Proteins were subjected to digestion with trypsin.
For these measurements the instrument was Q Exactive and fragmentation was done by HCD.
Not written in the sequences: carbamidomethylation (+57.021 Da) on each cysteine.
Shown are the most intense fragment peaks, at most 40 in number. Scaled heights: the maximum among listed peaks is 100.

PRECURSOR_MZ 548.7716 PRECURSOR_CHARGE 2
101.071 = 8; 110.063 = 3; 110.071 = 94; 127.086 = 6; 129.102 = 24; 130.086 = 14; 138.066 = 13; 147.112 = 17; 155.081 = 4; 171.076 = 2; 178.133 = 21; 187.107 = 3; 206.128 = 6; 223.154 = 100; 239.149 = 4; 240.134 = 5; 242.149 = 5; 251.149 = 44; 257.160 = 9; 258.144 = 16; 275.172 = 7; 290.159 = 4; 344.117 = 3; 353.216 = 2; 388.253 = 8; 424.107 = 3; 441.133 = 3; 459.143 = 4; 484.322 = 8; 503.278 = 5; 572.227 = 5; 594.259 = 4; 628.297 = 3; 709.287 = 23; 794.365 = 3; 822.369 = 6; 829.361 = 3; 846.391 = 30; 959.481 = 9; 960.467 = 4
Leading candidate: HIGGNDDLQK 99%
Mods: none
Calculated mass: 1095.5309 Da
Precursor mass error: -2.0 ppm
Explained intensity: 81%
Backbone bonds with an ion: 6 of 9
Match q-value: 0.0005
Neutral mass: 1095.529 Da
Residues whose order the peaks leave open: G3-D6
Matched peaks:
- Imm-Q, 101.071
- Imm-H, 110.071
- y1-18, 129.102
- y1-17, 130.086
- y1, 147.112
- a2, 223.154
- internal-LQ, 242.149
- b2, 251.149
- y2-18, 257.160
- y2-17, 258.144
- y2, 275.172
- b3-18, 290.159
- internal-GGND, 344.117
- y3, 388.253
- y4, 503.278
- b6, 594.259
- b7, 709.287
- b8, 822.369
- y8-17, 829.361
- y8, 846.391
- y9, 959.481